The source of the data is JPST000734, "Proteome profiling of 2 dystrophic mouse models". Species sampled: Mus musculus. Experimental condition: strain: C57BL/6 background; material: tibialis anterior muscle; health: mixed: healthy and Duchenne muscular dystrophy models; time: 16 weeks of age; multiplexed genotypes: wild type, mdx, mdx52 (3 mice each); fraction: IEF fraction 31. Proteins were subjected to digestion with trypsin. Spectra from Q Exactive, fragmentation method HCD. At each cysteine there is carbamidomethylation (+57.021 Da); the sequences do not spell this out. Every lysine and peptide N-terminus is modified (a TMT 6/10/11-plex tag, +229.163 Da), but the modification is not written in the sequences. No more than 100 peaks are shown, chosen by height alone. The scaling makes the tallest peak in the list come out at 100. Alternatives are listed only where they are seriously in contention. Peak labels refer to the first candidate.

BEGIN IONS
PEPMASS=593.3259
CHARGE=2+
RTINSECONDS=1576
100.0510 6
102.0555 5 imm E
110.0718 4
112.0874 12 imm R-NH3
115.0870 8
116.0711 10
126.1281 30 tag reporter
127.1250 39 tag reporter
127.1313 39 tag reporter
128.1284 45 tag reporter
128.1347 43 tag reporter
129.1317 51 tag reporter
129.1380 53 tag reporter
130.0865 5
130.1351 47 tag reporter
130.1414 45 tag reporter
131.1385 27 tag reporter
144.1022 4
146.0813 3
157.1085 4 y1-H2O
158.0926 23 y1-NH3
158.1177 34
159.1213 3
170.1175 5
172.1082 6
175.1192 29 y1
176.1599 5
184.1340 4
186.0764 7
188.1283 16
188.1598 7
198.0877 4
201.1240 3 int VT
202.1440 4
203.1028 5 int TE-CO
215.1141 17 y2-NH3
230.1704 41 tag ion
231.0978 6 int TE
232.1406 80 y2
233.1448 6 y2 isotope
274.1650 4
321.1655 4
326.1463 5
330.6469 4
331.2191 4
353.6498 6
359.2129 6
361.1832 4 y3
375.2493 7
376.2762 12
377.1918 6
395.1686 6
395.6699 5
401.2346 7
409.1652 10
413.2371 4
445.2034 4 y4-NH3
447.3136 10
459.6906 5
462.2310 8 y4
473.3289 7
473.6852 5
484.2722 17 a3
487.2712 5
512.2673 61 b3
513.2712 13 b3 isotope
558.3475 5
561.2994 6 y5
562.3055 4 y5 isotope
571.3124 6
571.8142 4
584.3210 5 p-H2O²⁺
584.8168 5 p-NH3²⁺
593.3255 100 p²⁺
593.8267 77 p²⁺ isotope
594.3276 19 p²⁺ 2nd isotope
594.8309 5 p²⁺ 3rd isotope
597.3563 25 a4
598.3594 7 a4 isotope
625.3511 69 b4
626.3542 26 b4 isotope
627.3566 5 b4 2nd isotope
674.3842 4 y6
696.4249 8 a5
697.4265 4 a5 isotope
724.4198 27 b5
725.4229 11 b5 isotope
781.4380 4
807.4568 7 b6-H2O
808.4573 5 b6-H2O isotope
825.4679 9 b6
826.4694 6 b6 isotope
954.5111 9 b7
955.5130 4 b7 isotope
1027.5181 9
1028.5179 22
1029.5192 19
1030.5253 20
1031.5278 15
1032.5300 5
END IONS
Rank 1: D[-18.0106]GQLVTEGR - very likely
Cleavages seen: 6 of 8; From protein: Obscurin (Obscn, A2AAJ9); Position in protein: 272-280; Residues the ladder does not order: D1-Q3